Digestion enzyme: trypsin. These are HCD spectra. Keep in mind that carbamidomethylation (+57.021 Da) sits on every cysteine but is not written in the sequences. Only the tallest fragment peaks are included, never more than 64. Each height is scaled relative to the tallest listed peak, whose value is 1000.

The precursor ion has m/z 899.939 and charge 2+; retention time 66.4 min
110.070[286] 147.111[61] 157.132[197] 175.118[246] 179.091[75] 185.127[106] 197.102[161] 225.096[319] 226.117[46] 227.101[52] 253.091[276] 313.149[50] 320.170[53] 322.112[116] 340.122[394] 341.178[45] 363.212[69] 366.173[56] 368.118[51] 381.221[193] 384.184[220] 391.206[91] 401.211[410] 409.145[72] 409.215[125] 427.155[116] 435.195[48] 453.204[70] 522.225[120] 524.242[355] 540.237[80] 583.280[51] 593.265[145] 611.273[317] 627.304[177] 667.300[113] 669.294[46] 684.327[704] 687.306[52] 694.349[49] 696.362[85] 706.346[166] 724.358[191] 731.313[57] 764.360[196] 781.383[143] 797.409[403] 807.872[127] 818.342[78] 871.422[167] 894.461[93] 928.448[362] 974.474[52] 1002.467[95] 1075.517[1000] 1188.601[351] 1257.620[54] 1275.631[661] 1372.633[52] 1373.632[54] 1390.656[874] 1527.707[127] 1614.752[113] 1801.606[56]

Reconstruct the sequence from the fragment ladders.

The precursor m/z of 899.939 at charge 2+ translates to a neutral mass of 1797.863 Da.

y series | from C-terminus | start H2O + H+ (19.018):
y1 175.118: +156.100 = R
y3 401.211: +226.093 = tentatively E + P, order unknown
y5 627.304: +226.093 = tentatively E + P, order unknown
y6 684.327: +57.023 = G
y7 797.409: +113.082 = L/I
y8 928.448: +131.039 = M
y9 1075.517: +147.069 = F
y10 1188.601: +113.084 = L/I
y11 1275.631: +87.030 = S
y12 1390.656: +115.025 = D
y13 1527.707: +137.051 = H
y14 1614.752: +87.045 = S
Subtract the last y ion from the whole peptide (MH+): 184.12 = tentatively A + L/I, order unknown

b ladder, read from the N-terminal end, beginning with a proton (1.007):
b2 185.127: +184.120 = tentatively A + L/I, order unknown
b4 409.215: +224.088 = tentatively H + S, order unknown
b5 524.242: +115.027 = D
b6 611.273: +87.031 = S
b7 724.358: +113.085 = L/I
b8 871.422: +147.064 = F
b9 1002.467: +131.045 = M

Partial sequence: [gap 184.120]SHDSLFMLG[gap 226.093][gap 226.093]R. L stands for leucine or isoleucine, which have the same mass.

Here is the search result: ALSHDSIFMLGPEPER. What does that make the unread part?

AL weighs 184.121, for the gap of 184.120.
PE weighs 226.095, for the gap of 226.093.
PE weighs 226.095, for the gap of 226.093.
Whole peptide: calculated 1797.872 Da, measured 1797.863.

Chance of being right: 0.99
Fragment matches: 175.118 y1, 401.211 y3, 627.304 y5, 684.327 y6, 797.409 y7, 928.448 y8, 1075.517 y9, 1188.601 y10, 1275.631 y11, 1390.656 y12, 1527.707 y13, 764.360 y13++, 1614.752 y14, 807.872 y14++, 185.127 b2, 409.215 b4, 524.242 b5, 611.273 b6, 724.358 b7, 871.422 b8, 1002.467 b9, 384.184 y3-NH3, 667.300 y6-NH3, 1257.620 y11-H2O, 1373.632 y12-NH3, 391.206 b4-H2O, 593.265 b6-H2O, 706.346 b7-H2O, 157.132 a2, 381.221 a4, 583.280 a6, 696.362 a7, 974.474 a9, 197.102 internal-SH-CO, 225.096 internal-SH, 227.101 internal-PE, 253.091 internal-HD, 322.112 internal-SHD-H2O, 340.122 internal-SHD, 427.155 internal-SHDS, 453.204 internal-LSHD, 110.070 Imm-H